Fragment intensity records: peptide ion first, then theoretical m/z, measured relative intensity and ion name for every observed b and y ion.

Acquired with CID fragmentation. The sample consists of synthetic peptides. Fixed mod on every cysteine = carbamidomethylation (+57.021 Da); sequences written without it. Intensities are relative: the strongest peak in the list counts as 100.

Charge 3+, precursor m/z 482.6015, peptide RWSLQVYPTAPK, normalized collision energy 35
<pre>
244.166, 3% "y2"
257.155, 13% "y5^2"
272.156, 4% "b4^2"
336.185, 44% "b5^2"
338.687, 30% "y6^2"
343.188, 2% "b2"
385.719, 42% "b6^2"
388.221, 15% "y7^2"
416.250, 4% "y4"
430.220, 6% "b3"
452.250, 25% "y8^2"
467.251, 88% "b7^2"
513.303, 100% "y5"
515.777, 5% "b8^2"
543.304, 30% "b4"
552.308, 1% "y10^2"
566.301, 1% "b9^2"
601.819, 3% "b10^2"
650.346, 1% "b11^2"
671.362, 34% "b5"
676.366, 46% "y6"
770.431, 34% "b6"
775.435, 37% "y7"
933.494, 5% "b7"
</pre>

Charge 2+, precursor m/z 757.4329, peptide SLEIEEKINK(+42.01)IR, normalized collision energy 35
<pre>
288.203, 7% "y2"
330.166, 19% "b3"
407.269, 5% "y6^2"
415.219, 3% "b7^2"
443.250, 6% "b4"
458.309, 24% "y3"
471.761, 7% "b8^2"
536.311, 8% "y8^2"
572.352, 74% "y4"
592.854, 53% "y9^2"
613.835, 3% "b10^2"
657.375, 40% "y10^2"
670.377, 4% "b11^2"
685.436, 81% "y5"
701.335, 13% "b6"
713.917, 6% "y11^2"
813.531, 63% "y6"
829.430, 4% "b7"
942.514, 100% "b8"
1056.557, 7% "b9"
1071.616, 77% "y8"
1184.700, 18% "y9"
1226.663, 8% "b10"
1313.742, 7% "y10"
1339.747, 13% "b11"
</pre>

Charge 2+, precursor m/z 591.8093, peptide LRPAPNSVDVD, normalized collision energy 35
<pre>
233.113, 3% "y2"
270.192, 7% "b2"
348.140, 2% "y3"
418.243, 2% "b8^2"
438.282, 6% "b4"
475.756, 38% "b9^2"
525.291, 100% "b10^2"
534.241, 2% "y5"
535.335, 3% "b5"
649.378, 2% "b6"
736.410, 2% "b7"
745.336, 5% "y7"
835.478, 13% "b8"
913.426, 13% "y9"
950.505, 14% "b9"
</pre>

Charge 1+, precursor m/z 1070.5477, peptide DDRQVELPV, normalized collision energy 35
<pre>
387.162, 3% "b3"
515.221, 2% "b4"
614.289, 3% "b5"
743.332, 35% "b6"
840.494, 68% "y7"
856.416, 26% "b7"
953.469, 9% "b8"
955.521, 100% "y8"
</pre>

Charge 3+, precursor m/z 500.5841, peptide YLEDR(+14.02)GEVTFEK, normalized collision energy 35
<pre>
277.155, 7% "b2"
439.206, 1% "b7^2"
488.740, 1% "b8^2"
490.264, 2% "y8^2"
524.271, 2% "y4"
547.777, 8% "y9^2"
612.798, 100% "b10^2"
623.340, 2% "y5"
668.841, 12% "y11^2"
</pre>

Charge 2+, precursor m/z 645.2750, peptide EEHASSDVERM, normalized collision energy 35
<pre>
306.159, 6% "y2"
378.643, 18% "b7^2"
396.151, 12% "b3"
435.202, 6% "y3"
467.188, 12% "b4"
516.232, 100% "y9^2"
534.270, 21% "y4"
554.221, 6% "b5"
570.749, 24% "b10^2"
580.754, 12% "y10^2"
736.329, 18% "y6"
756.279, 9% "b7"
823.361, 55% "y7"
894.399, 39% "y8"
1031.458, 3% "y9"
</pre>

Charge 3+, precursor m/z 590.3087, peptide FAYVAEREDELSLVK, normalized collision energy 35
<pre>
219.113, 7% "b2"
382.176, 6% "b3"
481.245, 3% "b4"
541.251, 1% "b9^2"
544.801, 3% "y9^2"
552.282, 1% "b5"
609.322, 6% "y10^2"
644.841, 29% "y11^2"
688.424, 1% "y6"
694.375, 25% "y12^2"
775.907, 100% "y13^2"
811.425, 10% "y14^2"
</pre>

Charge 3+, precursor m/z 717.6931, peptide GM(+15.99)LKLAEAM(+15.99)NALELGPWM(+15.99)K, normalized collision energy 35
<pre>
294.148, 3% "y2"
315.686, 1% "b6^2"
318.148, 3% "b3"
374.197, 2% "y6^2"
438.718, 2% "y7^2"
446.243, 3% "b4"
480.228, 2% "y3"
489.243, 6% "b9^2"
495.260, 6% "y8^2"
530.778, 2% "y9^2"
546.265, 6% "b10^2"
559.327, 8% "b5"
577.280, 85% "y4"
581.783, 52% "b11^2"
587.800, 5% "y10^2"
630.364, 12% "b6"
634.302, 96% "y5"
638.325, 34% "b12^2"
661.318, 8% "y11^2"
696.836, 41% "y12^2"
702.847, 66% "b13^2"
747.386, 28% "y6"
759.407, 96% "b7"
761.357, 8% "y13^2"
787.899, 100% "b15^2"
796.876, 3% "y14^2"
830.444, 7% "b8"
836.426, 2% "b16^2"
853.418, 4% "y15^2"
876.428, 36% "y7"
917.466, 5% "y16^2"
929.466, 12% "b17^2"
974.008, 3% "y17^2"
977.479, 5% "b9"
989.512, 36% "y8"
1002.983, 39% "b18^2"
1060.550, 3% "y9"
1091.522, 2% "b10"
1162.559, 4% "b11"
1174.593, 3% "y10"
1275.644, 1% "b12"
</pre>

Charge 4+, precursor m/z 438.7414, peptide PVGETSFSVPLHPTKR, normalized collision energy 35
<pre>
283.508, 6% "y7^3"
316.531, 2% "y8^3"
345.542, 6% "y9^3"
394.565, 50% "y10^3"
423.575, 10% "y11^3"
424.759, 100% "y7^2"
474.293, 7% "y8^2"
484.240, 2% "b5"
501.314, 2% "y4"
517.809, 36% "y9^2"
571.272, 14% "b6"
591.343, 23% "y10^2"
718.341, 4% "b7"
805.373, 2% "b8"
</pre>

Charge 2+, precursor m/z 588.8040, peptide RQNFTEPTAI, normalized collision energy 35
<pre>
203.139, 5% "y2"
285.167, 1% "b2"
304.187, 2% "y3"
399.210, 2% "b3"
401.239, 86% "y4"
487.738, 7% "b8^2"
523.257, 59% "b9^2"
530.282, 7% "y5"
546.278, 6% "b4"
631.330, 4% "y6"
647.326, 9% "b5"
776.369, 100% "b6"
778.398, 2% "y7"
892.441, 3% "y8"
974.469, 16% "b8"
1045.506, 7% "b9"
</pre>